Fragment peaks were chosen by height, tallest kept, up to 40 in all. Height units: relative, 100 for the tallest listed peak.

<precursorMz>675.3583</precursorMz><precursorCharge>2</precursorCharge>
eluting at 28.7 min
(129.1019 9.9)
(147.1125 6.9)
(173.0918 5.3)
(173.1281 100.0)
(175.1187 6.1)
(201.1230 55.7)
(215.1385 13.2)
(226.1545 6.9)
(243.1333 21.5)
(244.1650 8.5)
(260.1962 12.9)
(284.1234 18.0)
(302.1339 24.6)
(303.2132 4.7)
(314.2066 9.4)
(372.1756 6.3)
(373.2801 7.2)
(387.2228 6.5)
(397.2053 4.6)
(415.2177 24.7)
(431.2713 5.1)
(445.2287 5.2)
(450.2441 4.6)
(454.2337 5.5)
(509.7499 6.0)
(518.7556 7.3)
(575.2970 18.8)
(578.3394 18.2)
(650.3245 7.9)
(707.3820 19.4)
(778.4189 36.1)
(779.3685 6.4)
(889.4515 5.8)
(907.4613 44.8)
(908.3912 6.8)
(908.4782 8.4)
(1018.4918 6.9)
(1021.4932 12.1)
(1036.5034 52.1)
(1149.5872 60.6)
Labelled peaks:
147.1125,y1 +K
303.2132,y2 +R
431.2713,y3 +Q
578.3394,y4 +F
707.3820,y5 +E
778.4189,y6 +A
907.4613,y7 +E
454.2337,y7(2+)
1036.5034,y8 +E
518.7556,y8(2+)
1149.5872,y9 +L
575.2970,y9(2+)
201.1230,b2 +TV
314.2066,b3 +L
129.1019,y1-H2O
889.4515,y7-H2O
445.2287,y7-H2O(2+)
1018.4918,y8-H2O
509.7499,y8-H2O(2+)
173.1281,a2
215.1385,internal-LE-CO
243.1333,internal-LE
372.1756,internal-LEE
Proposed peptides:
- TVLEEAEFQRK	very strong
Modified residues: none
Monoisotopic mass: 1348.6987 Da
Precursor error: +2.5 ppm
Explained intensity: 75%
Source protein: Myomesin-2 (MYOM2, P54296)
Residues: 1112-1122
Measured neutral mass: 1348.702 Da
Residues the ladder does not order: T1-V2

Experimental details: The biological material was derived from Homo sapiens. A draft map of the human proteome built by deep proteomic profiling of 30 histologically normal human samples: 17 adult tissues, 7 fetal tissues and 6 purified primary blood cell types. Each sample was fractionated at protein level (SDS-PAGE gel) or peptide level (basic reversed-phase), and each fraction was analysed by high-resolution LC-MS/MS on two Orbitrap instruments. Experimental condition: clinical group: histologically normal; time: fetal; material: heart; extract: basic reversed-phase peptide fractionation; method: basic reversed-phase fractionation, LTQ Orbitrap Elite; fraction: 08. Cleavage enzyme: trypsin. Note that fragmentation was by HCD.